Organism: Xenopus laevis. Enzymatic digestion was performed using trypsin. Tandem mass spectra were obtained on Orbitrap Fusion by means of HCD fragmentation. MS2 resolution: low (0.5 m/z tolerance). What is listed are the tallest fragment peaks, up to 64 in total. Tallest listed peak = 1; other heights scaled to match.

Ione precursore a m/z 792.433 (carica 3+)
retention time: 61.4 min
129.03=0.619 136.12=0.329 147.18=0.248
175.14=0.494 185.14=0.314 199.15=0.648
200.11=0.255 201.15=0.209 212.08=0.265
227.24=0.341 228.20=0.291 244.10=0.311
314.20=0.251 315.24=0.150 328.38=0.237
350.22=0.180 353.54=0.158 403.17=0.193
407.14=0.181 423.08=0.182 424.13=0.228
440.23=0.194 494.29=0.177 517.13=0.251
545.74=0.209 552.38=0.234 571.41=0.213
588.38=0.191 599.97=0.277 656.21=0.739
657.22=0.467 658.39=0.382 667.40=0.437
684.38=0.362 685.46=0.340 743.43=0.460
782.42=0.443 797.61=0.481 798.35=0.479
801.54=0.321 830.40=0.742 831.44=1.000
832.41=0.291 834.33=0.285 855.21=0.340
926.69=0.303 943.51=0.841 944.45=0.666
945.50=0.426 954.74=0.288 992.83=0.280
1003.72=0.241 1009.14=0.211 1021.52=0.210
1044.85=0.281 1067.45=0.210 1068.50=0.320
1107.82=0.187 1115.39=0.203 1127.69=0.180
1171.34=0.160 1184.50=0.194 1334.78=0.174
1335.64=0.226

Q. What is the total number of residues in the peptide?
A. Length: 22 residues.

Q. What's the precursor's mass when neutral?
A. 2374.277 Da; that is (m/z − 1.00728) times 3.

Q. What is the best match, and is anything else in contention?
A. LLSKEPNPPIDEVISSPGVVER [99%]

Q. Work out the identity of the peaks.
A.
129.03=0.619[?] 136.12=0.329[?] 147.18=0.248[?]
175.14=0.494[y1] 185.14=0.314[?] 199.15=0.648[a2]
200.11=0.255[?] 201.15=0.209[?] 212.08=0.265[?]
227.24=0.341[b2] 228.20=0.291[?] 244.10=0.311[?]
314.20=0.251[b3] 315.24=0.150[?] 328.38=0.237[?]
350.22=0.180[?] 353.54=0.158[?] 403.17=0.193[y3]
407.14=0.181[?] 423.08=0.182[?] 424.13=0.228[?]
440.23=0.194[b8++] 494.29=0.177[?] 517.13=0.251[?]
545.74=0.209[?] 552.38=0.234[?] 571.41=0.213[b5]
588.38=0.191[?] 599.97=0.277[?] 656.21=0.739[y6]
657.22=0.467[?] 658.39=0.382[?] 667.40=0.437[b12++]
684.38=0.362[?] 685.46=0.340[?] 743.43=0.460[y7]
782.42=0.443[b7] 797.61=0.481[y15++] 798.35=0.479[?]
801.54=0.321[?] 830.40=0.742[y8] 831.44=1.000[?]
832.41=0.291[?] 834.33=0.285[?] 855.21=0.340[?]
926.69=0.303[?] 943.51=0.841[y9] 944.45=0.666[?]
945.50=0.426[?] 954.74=0.288[?] 992.83=0.280[?]
1003.72=0.241[?] 1009.14=0.211[?] 1021.52=0.210[?]
1044.85=0.281[?] 1067.45=0.210[?] 1068.50=0.320[?]
1107.82=0.187[?] 1115.39=0.203[?] 1127.69=0.180[?]
1171.34=0.160[?] 1184.50=0.194[?] 1334.78=0.174[?]
1335.64=0.226[?]

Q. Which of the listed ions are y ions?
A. y1, y3, y6, y7, y8, y9 and y15.

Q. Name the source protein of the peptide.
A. Importin subunit alpha (kpna6.S, A0A8J1MD28), residues 114 to 135 (other genes whose proteins hold it: 1).

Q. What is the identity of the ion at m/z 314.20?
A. What appears at m/z 314.20 is b3, namely the first 3 residues (LLS), charge 1+.

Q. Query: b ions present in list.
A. b2, b3, b5, b7, b8 and b12.